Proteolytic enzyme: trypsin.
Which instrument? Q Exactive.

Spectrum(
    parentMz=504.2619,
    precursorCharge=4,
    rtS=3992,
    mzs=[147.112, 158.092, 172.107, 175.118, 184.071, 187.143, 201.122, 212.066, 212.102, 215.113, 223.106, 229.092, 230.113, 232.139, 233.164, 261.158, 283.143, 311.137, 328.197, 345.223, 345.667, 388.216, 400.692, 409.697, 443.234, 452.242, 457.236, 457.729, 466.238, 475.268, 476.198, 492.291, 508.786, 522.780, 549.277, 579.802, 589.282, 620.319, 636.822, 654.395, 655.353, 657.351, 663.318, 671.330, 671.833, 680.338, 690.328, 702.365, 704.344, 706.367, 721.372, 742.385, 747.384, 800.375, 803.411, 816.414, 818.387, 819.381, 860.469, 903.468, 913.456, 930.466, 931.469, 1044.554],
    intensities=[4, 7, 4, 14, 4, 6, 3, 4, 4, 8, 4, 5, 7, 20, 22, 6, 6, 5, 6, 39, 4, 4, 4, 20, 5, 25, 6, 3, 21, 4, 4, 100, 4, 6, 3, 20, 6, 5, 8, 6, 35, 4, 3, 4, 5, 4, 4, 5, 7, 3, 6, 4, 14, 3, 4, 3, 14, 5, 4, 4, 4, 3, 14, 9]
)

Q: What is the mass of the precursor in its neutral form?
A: 2013.018 Da, found by subtracting 1.00728 from the m/z and multiplying the difference by 4.

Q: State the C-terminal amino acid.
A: That is arginine (R).

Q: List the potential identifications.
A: {"GATLSHHNILNNSYFIGR": 0.99}

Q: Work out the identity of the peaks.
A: 175.118 y1; 232.139 y2; 345.223 y3; 492.291 y4; 655.353 y5; 742.385 y6; 230.113 b3; 704.344 b7; 818.387 b8; 409.697 b8^2; 931.469 b9; 466.238 b9^2; 1044.554 b10; 522.780 b10^2; 579.802 b11^2; 636.822 b12^2; 680.338 b13^2; 158.092 y1-NH3; 215.113 y2-NH3; 328.197 y3-NH3; 475.268 y4-NH3; 212.102 b3-H2O; 549.277 b6-H2O; 800.375 b8-H2O; 400.692 b8-H2O^2; 913.456 b9-H2O; 457.236 b9-H2O^2; 457.729 b9-NH3^2; 671.330 b13-H2O^2; 201.122 internal LS; 229.092 internal NN; 233.164 internal FI-CO; 261.158 internal FI; 283.143 internal YF-CO; 311.137 internal YF; 476.198 internal SHHN; 671.833 b13-H2O^2+i

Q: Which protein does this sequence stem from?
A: Medium-chain acyl-CoA ligase ACSF2, mitochondrial (MEDL_16277, A0A8S3R3R6), residues 922 to 939; number of other genes with the same peptide: 1.

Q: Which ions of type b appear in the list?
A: b3, b7, b8, b9, b10, b11, b12 and b13.